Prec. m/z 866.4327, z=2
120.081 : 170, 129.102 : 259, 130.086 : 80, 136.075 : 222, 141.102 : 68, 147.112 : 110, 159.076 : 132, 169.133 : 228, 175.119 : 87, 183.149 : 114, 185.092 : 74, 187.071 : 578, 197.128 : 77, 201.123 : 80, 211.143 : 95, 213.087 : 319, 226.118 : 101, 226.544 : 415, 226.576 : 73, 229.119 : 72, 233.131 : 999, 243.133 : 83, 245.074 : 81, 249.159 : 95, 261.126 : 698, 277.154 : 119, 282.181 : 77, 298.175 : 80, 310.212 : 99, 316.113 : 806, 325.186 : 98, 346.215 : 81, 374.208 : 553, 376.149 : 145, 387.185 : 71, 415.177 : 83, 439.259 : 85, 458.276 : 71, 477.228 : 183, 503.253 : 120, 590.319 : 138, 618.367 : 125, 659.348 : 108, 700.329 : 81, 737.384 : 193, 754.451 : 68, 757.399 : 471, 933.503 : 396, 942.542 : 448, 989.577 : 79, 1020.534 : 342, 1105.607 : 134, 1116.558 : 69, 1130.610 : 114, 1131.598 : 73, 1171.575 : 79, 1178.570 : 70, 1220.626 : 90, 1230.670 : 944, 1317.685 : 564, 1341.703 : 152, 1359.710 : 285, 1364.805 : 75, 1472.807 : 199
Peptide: ADEVPDYPQVMLNIK - 0.99
Modified residues: none
Theoretical neutral mass: 1730.8549 Da
Mass error: -2.4 ppm
Matched intensity: 31%
Cleavages seen: 8 of 14
Peak labels: 316.113 b3, 187.071 b2, 1317.685 y11, 942.542 y8, 129.102 y1-H2O, 136.075 Imm-Y, 376.149 internal PDY, 1105.607 y9, 159.076 a2, 618.367 y5, 147.112 y1, 659.348 y11 2+, 325.186 internal PQV, 1220.626 y10, 415.177 b4, 700.329 internal PDYPQV, 130.086 y1-NH3, 387.185 a4

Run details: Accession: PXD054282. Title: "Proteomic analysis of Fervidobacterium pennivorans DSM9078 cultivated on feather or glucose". Source species: Fervidobacterium pennivorans DSM 9078. The sample: strain: DSM 9078; genome: CP003260. Digestion enzyme: trypsin. Acquisition instrument: Orbitrap Exploris 480.